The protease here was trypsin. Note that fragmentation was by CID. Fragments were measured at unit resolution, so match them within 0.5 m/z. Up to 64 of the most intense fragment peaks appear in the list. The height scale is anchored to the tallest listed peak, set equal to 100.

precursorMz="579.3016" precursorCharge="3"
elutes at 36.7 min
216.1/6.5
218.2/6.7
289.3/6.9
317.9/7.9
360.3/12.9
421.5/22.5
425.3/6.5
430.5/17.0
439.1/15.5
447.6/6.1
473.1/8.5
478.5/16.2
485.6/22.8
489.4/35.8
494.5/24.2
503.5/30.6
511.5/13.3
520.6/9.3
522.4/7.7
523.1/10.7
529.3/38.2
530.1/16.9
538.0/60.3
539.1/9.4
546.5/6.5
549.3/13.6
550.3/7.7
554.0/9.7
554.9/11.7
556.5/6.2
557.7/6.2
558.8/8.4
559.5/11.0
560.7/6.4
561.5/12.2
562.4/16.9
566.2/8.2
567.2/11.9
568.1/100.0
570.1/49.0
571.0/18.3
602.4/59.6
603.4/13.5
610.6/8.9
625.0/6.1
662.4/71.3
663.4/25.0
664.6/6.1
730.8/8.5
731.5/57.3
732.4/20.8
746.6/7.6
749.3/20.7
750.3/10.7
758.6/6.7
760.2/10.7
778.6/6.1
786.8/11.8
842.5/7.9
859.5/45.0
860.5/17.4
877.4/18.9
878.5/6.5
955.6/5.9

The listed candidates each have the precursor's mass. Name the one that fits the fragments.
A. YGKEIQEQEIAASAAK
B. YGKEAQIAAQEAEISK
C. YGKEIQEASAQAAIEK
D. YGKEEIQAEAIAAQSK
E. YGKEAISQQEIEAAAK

E fits best. b and y ions matched to peaks: 8 for A, 5 for B, 8 for C, 5 for D and 21 for E.

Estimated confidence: confident, 99%
Assignments:
y_2: 218.2
y_3: 289.3
y_4: 360.3
y_8++ or b_8-H2O++: 430.5
b_8++: 439.1
y_5: 489.4
y_9++ or b_9-H2O++: 494.5
b_9++: 503.5
y_10++: 538.0
b_5: 549.3
b_10-H2O++: 558.8
b_10++: 568.1
y_6: 602.4
y_6 isotope: 603.4
b_6: 662.4
b_6 isotope: 663.4
y_7: 731.5
b_7: 749.3
b_7 isotope: 750.3
y_14++: 758.6
b_14++: 760.2
y_8-NH3: 842.5
y_8: 859.5
y_8 isotope: 860.5
b_8: 877.4
b_8 isotope: 878.5